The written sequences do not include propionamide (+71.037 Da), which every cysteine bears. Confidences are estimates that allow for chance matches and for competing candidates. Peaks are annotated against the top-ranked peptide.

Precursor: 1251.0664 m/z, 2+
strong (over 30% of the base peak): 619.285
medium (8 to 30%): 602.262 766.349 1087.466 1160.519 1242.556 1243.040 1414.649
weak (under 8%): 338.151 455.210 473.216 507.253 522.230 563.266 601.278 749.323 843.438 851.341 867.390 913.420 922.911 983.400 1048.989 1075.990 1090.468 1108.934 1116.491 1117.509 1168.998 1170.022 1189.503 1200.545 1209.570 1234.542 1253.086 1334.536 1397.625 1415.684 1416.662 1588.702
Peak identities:
y5 522.23
y6 +P 619.29
y7 +F 766.35
y8 +F 913.42
y9 +C 1087.47
y10 +I 1200.55
b10 1116.49
b13 +NAI 1414.65
b14 +C 1588.70
b19^2+ 1075.99
y6-NH3 602.26
y7-NH3 749.32
b13-NH3 1397.63
parent-NH3^2+ 1242.56
internal-NAIC 473.22
Candidate: QTFTGHESDINAICFFPNGNAF
Assignment confidence: probable
Mods: only the fixed ones | Chemical formula: C112H157N29O35S | Precursor mass error: +2.6 ppm | Intensity explained: 68% | Cleavages seen: 8 of 21 | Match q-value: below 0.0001 | Specificity: one end was not made by the enzyme

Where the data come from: Source organism: Homo sapiens. Conditions of this sample: material: cerebral cortex; clinical group: chronic traumatic encephalopathy; extract: sarkosyl-insoluble fraction. Proteins were cut into peptides with trypsin. Mass spectrometer used: timsTOF Pro.